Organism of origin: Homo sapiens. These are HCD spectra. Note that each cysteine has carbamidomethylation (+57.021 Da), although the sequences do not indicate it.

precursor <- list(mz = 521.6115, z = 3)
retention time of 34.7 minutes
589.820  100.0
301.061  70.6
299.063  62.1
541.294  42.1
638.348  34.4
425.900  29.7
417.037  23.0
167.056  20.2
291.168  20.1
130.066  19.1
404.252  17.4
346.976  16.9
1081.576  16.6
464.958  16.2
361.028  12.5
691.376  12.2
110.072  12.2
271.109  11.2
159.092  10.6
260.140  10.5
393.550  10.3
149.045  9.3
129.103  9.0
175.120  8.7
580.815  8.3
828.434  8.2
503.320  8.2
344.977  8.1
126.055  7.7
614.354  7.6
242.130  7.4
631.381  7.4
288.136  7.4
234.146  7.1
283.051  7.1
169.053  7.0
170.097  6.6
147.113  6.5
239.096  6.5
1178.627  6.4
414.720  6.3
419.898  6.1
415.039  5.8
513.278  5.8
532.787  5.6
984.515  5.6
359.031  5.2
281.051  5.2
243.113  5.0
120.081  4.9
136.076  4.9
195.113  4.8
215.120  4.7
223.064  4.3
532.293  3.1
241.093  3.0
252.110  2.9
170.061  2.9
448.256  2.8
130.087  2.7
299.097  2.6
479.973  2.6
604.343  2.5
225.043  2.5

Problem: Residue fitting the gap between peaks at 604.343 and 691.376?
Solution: The distance between the peaks is 87.033, which fits the residue mass of serine (S), 87.032.

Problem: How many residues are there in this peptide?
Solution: 14 amino acid residues.

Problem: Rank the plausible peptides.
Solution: WTPPPGVHSQTLSR, very strong

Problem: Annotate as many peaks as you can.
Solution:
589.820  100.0 y11 2+
301.061  70.6 ?
299.063  62.1 ?
541.294  42.1 y10 2+
638.348  34.4 y12 2+
425.900  29.7 y12 3+
417.037  23.0 ?
167.056  20.2 ?
291.168  20.1 ?
130.066  19.1 ?
404.252  17.4 ?
346.976  16.9 ?
1081.576  16.6 y10
464.958  16.2 ?
361.028  12.5 ?
691.376  12.2 y6
110.072  12.2 immonium H
271.109  11.2 ?
159.092  10.6 immonium W
260.140  10.5 a2
393.550  10.3 y11 3+
149.045  9.3 ?
129.103  9.0 ?
175.120  8.7 y1
580.815  8.3 y11-H2O 2+
828.434  8.2 y7
503.320  8.2 ?
344.977  8.1 ?
126.055  7.7 ?
614.354  7.6 ?
242.130  7.4 ?
631.381  7.4 ?
288.136  7.4 b2
234.146  7.1 ?
283.051  7.1 ?
169.053  7.0 ?
170.097  6.6 ?
147.113  6.5 ?
239.096  6.5 ?
1178.627  6.4 y11
414.720  6.3 y7 2+
419.898  6.1 ?
415.039  5.8 ?
513.278  5.8 ?
532.787  5.6 ?
984.515  5.6 ?
359.031  5.2 ?
281.051  5.2 ?
243.113  5.0 ?
120.081  4.9 ?
136.076  4.9 ?
195.113  4.8 ?
215.120  4.7 ?
223.064  4.3 ?
532.293  3.1 y10-H2O 2+
241.093  3.0 ?
252.110  2.9 ?
170.061  2.9 ?
448.256  2.8 int PPPGV
130.087  2.7 ?
299.097  2.6 ?
479.973  2.6 ?
604.343  2.5 y5
225.043  2.5 ?